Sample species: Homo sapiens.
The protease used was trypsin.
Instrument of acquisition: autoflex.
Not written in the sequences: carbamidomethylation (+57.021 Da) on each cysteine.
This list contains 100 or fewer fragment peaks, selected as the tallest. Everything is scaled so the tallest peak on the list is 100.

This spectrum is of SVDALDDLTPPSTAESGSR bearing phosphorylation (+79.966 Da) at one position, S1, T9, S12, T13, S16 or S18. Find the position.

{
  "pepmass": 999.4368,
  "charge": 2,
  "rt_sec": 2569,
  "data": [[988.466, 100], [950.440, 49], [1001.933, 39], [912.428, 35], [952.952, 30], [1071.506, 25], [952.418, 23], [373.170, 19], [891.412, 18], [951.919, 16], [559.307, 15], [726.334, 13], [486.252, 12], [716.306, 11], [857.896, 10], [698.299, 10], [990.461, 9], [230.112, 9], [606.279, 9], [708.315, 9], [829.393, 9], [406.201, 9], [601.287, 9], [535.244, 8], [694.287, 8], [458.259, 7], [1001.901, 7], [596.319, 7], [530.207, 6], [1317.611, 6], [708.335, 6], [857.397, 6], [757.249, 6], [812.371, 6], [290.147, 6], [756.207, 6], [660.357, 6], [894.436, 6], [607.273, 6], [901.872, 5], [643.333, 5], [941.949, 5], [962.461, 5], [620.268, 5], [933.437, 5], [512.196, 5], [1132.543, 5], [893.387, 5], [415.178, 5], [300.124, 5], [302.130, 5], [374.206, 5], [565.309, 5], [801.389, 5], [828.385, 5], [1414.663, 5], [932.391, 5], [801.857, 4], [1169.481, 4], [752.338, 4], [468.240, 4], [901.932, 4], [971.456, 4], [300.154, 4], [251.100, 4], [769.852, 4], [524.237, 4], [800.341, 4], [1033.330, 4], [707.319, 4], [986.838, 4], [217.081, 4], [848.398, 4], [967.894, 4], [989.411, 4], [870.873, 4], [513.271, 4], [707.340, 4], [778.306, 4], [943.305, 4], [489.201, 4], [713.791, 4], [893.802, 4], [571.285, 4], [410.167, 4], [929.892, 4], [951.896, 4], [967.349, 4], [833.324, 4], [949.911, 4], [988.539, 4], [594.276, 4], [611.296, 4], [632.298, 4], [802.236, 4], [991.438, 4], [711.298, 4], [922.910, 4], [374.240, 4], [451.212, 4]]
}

With the modification at T9, the peptide reads SVDALDDLT[+79.9663]PPSTAESGSR. The modification must be on T9, not on S12, to fit y9 at 891.412 and y10 at 988.466. Localization to T9 is in line with y7 at 707.340, y9 at 891.412 and y10 at 988.466; localization to T13 is not. The observation of y6 at 606.279, y9 at 891.412 and y10 at 988.466 is consistent with T9 and inconsistent with S16.

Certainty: 99%
Peak annotations: y10 (988.466), parent-H3PO4(2+) (950.440), b9-H3PO4 (912.428), y11-H3PO4 (1071.506), b4 (373.170), y9 (891.412), b5 (486.252), b7 (716.306), y17-H3PO4(2+)+i (857.896), b7-H2O (698.299), y6 (606.279), b8 (829.393), y4 (406.201), b6 (601.287), y5 (535.244), a5 (458.259), y17-H3PO4(2+) (857.397), internal DALD (415.178), b3 (302.130), a8 (801.389), y14-H3PO4 (1414.663), y11 (1169.481), b5-H2O (468.240), y10-NH3 (971.456), internal DAL (300.154), internal ES (217.081), y7 (707.340)